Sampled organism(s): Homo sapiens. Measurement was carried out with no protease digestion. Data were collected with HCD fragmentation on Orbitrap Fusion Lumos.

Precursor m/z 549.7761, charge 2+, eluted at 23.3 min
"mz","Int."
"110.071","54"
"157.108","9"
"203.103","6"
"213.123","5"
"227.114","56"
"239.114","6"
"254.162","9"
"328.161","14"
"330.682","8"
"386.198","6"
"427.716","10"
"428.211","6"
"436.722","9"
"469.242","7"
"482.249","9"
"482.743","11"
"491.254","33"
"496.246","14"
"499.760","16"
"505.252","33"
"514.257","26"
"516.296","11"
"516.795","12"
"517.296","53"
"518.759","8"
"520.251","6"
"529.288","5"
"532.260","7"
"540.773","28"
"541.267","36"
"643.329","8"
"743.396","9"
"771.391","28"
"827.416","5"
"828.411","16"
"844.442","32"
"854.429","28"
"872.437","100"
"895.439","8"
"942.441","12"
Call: RPFQNQTHA
Probability correct: 0.99
PTMs: none
Chemical formula: C47H71N17O14
Monoisotopic mass: 1097.5366 Da
Precursor error: +0.9 ppm
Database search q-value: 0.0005
Assignments: 872.437 = b7, 227.114 = y2, 110.071 = immonium H, 541.267 = p-NH3++, 505.252 = b8++, 844.442 = a7, 854.429 = b7-H2O, 771.391 = b6, 540.773 = p-H2O++, 496.246 = b8-H2O++, 328.161 = y3, 942.441 = y8, 427.716 = b7-H2O++, 436.722 = b7++, 743.396 = a6, 254.162 = b2, 643.329 = b5, 239.114 = int(TH), 428.211 = b7-NH3++, 386.198 = b6++, 529.288 = b4